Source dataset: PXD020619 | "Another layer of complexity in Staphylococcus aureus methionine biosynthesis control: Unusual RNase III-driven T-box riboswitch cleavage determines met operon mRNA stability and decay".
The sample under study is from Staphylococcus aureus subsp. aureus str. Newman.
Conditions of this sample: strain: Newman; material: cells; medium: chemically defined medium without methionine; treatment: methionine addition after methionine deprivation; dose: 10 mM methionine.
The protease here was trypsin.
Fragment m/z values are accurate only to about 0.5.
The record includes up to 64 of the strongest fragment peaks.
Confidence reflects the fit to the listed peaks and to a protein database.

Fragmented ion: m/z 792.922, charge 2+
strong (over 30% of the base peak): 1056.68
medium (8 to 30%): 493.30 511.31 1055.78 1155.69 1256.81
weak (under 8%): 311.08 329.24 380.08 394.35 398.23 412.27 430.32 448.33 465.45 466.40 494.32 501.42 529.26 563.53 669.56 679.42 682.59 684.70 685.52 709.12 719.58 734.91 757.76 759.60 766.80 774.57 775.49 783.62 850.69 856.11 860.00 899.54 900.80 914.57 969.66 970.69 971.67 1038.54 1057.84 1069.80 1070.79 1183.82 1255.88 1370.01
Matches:
#1 NTITVPYNDLDALK(+8.01), probability 0.90
Modifications: a heavy SILAC label on K14
Intensity explained: 63%
Backbone bonds with an ion: 4 of 13
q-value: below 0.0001
From protein: Glutamate-1-semialdehyde 2,1-aminomutase 1 (hemL1, A6QHK1)
Location: 177-190
Measured neutral mass: 1583.829 Da
Annotation:
mz,ion
1056.68,y9
1155.69,y10 +V
1256.81,y11 +T
1370.01,y12 +I
685.52,y12²⁺
430.32,b4
412.27,b4-H2O
511.31,b5-H2O
1057.84,y9+i